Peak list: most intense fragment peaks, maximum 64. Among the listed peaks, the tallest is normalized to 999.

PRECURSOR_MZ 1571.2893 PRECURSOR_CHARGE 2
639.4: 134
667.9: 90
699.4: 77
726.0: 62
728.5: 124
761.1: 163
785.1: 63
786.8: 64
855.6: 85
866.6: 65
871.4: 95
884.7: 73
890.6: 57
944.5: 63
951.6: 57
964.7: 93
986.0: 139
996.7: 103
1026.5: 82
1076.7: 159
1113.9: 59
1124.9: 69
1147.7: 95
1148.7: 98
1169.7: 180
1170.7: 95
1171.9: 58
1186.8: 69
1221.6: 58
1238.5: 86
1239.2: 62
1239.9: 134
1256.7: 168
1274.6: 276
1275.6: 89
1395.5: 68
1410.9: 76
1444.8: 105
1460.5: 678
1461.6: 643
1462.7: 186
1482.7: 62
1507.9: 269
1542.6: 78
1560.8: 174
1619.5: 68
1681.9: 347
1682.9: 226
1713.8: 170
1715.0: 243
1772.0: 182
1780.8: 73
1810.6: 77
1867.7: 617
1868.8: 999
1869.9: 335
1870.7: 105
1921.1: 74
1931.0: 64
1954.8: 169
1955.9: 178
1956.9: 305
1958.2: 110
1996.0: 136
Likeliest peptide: LATMSNPVLM[Oxidation]LSPGPGVPSEAGC[Carbamidomethyl]MPELLTR
P(correct): 40%
Lower-ranked matches: LATM[Oxidation]SNPVLMLSPGPGVPSEAGC[Carbamidomethyl]MPELLTR (confidence 20%); none of these (confidence 40%)
Too few site-determining ions to place the modification firmly.
Peak annotations under the best match: y6 at 728.5; y9 at 1076.7; y10 at 1147.7; y13 at 1460.5; y16 at 1713.8; y18 at 1867.7; y19 at 1954.8; b12 at 1274.6; b17 at 1681.9; y14-NH3 at 1542.6; b11-H2O at 1169.7; b12-H2O at 1256.7; b14-H2O at 1410.9; b12 13C at 1275.6; y13 13C at 1461.6; b17 13C at 1682.9; y19 13C at 1955.9

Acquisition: The biological material was derived from Escherichia coli. Sample conditions: material: cells. Proteolysis: trypsin. Precursors were fragmented using CID; instrument: LTQ Orbitrap Elite. Fragment tolerance: 0.5 m/z.